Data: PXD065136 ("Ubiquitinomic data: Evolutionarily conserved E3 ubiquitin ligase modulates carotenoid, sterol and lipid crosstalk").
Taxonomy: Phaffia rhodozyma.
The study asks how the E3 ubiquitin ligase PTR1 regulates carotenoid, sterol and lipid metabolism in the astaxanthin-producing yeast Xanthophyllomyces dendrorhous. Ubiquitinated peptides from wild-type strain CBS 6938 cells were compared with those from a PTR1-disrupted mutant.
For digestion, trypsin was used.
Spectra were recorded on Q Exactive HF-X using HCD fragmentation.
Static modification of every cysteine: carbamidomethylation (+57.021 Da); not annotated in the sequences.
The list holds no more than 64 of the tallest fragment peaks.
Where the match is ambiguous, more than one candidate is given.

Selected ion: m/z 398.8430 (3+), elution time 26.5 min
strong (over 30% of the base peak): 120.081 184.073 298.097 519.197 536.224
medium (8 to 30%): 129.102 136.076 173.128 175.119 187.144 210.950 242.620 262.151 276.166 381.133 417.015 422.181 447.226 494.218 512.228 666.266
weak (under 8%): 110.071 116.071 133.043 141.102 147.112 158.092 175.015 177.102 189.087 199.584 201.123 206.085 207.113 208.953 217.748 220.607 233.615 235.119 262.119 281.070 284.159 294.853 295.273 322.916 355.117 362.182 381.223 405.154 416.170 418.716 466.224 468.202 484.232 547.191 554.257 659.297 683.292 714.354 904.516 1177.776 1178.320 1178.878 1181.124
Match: CHTIFNCSR
ID confidence: almost certain, 99%
Runners-up: none close
PTMs: only the fixed ones | Formula: C48H75N17O15S2 | Calculated mass: 1193.5070 Da | Precursor error: +0.1 ppm | Protein: Succinate dehydrogenase [ubiquinone] iron-sulfur subunit, mitochondrial (A0A0F7SFL9) | Protein positions: 253-261 | Residues the ladder does not order: C1-H2, T3-I4
Assignments:
* 110.071 = immonium H
* 120.081 = immonium F
* 133.043 = a1+
* 158.092 = y1-NH3+
* 175.119 = y1+
* 262.119 = int. FN
* 262.151 = y2+
* 298.097 = b2+
* 381.133 = b3-H2O+
* 405.154 = y3-NH3+
* 422.181 = y3+
* 484.232 = a4+
* 494.218 = b4-H2O+
* 512.228 = b4+
* 519.197 = y4-NH3+
* 536.224 = y4+
* 659.297 = b5+
* 666.266 = y5-NH3+
* 683.292 = y5+